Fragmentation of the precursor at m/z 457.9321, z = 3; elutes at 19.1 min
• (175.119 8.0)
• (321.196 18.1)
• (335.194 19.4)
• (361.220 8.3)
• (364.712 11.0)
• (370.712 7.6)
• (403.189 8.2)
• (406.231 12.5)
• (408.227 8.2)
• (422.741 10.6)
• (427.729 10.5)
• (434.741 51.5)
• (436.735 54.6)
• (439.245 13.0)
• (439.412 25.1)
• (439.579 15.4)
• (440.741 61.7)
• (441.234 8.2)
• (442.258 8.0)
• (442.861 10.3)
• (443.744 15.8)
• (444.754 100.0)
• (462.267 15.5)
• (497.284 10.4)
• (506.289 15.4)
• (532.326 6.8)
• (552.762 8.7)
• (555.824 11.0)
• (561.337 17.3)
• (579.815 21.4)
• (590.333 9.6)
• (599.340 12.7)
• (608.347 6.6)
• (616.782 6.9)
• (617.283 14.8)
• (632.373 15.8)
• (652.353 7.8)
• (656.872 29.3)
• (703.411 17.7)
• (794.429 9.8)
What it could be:
- RRLNEAAVTVSR, probability 99%
Modifications: none; Theoretical neutral mass: 1370.7742 Da; Bond coverage: 8 of 11; Protein's organism: Homo sapiens; Observed mass: 1370.774 Da; Order not fixed by the main ion series: R2-E5
What each peak is: 175.119 y1, 335.194 b5^2, 361.220 y3, 370.712 b6^2, 406.231 b7^2, 462.267 y4, 497.284 b9-H2O^2, 506.289 b9^2, 555.824 b10^2, 561.337 y5, 590.333 b11-H2O^2, 599.340 b11^2, 608.347 y11^2, 632.373 y6, 652.353 b5-NH3, 703.411 y7, 794.429 b7-NH3

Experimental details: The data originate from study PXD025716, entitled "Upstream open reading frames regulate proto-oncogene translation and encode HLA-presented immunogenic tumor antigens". The biological material was derived from Homo sapiens. Immunopeptidome study searching for HLA class I ligands derived from upstream open reading frames (uORFs) in malignant and benign tissues to find tumor-associated antigens. This deposit holds only benign CD34-enriched hematopoietic progenitor cells from five donors, each measured in 3 to 5 technical replicate injections. Recorded for this sample: material: CD34-enriched hematopoietic progenitor cells from mobilized blood; clinical group: benign (no hematological malignancy); extract: HLA class I peptides (W6/32 immunoaffinity); method: nano-LC-MS/MS, Orbitrap Fusion Lumos, CID, positive. No protease was used to prepare these peptides. The peptide ions were fragmented by CID.